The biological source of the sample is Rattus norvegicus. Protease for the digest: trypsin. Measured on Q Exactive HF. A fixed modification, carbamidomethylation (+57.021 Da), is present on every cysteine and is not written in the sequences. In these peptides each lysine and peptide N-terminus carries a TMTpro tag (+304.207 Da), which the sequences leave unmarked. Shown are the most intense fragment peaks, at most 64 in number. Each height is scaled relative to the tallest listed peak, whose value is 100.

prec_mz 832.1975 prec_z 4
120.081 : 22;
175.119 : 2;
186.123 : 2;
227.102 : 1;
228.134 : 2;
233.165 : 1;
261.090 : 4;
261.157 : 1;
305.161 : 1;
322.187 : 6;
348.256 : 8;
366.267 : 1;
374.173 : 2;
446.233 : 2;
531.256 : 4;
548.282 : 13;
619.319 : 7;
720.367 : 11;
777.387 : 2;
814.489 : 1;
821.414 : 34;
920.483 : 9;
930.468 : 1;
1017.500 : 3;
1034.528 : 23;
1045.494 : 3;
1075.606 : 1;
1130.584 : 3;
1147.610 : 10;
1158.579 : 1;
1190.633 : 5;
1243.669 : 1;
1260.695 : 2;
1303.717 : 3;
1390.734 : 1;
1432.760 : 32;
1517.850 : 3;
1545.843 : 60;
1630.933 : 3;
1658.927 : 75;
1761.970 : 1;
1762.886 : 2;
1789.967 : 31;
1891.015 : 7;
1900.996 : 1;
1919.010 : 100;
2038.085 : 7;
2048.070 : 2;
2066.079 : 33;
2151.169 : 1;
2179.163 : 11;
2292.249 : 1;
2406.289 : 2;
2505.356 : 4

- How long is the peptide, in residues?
  26 residues.

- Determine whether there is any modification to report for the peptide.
  Nope.

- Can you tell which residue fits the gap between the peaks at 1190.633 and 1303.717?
  The observed gap, 113.084, agrees with the residue mass of leucine or isoleucine (L/I), 113.084.

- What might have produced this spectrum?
  TVEGIRDDIEILMEFLLNVTTAPEFR, very high, 99%

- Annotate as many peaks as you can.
  imm. F = 120.081, y1 = 175.119, PE internal = 227.102, LN internal = 228.134, FL-CO internal = 233.165, ME internal = 261.090, FL internal = 261.157, y2-NH3 = 305.161, y2 = 322.187, LME internal = 374.173, y4-NH3 = 531.256, y4 = 548.282, y5 = 619.319, y6 = 720.367, y7 = 821.414, y8 = 920.483, y9-NH3 = 1017.500, y9 = 1034.528, b7 = 1075.606, y10-NH3 = 1130.584, y10 = 1147.610, b8 = 1190.633, y11-NH3 = 1243.669, y11 = 1260.695, b9 = 1303.717, y12-NH3 = 1390.734, b10 = 1432.760, a11 = 1517.850, b11 = 1545.843, a12 = 1630.933, b12 = 1658.927, a13 = 1761.970, b13 = 1789.967, a14 = 1891.015, b14-H2O = 1900.996, b14 = 1919.010, a15 = 2038.085, b15-H2O = 2048.070, b15 = 2066.079, a16 = 2151.169, b16 = 2179.163, b17 = 2292.249, b18 = 2406.289, b19 = 2505.356

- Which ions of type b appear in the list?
  b7, b8, b9, b10, b11, b12, b13, b14, b15, b16, b17, b18 and b19.

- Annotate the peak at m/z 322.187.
  The annotation at m/z 322.187 is y2, which stands for the last 2 residues (FR), charge 1+.